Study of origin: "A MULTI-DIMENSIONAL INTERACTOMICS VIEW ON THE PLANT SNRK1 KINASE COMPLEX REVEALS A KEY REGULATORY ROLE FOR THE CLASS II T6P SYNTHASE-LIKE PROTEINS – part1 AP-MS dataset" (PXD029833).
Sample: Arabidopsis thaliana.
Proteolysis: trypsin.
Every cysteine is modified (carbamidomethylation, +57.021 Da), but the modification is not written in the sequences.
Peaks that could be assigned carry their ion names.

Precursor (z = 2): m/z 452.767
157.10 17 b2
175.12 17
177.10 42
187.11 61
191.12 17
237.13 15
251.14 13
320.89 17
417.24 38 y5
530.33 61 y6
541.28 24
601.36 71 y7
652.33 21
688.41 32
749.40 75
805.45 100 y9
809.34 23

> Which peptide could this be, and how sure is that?
VGFALGGGVK
Est. probability: 99%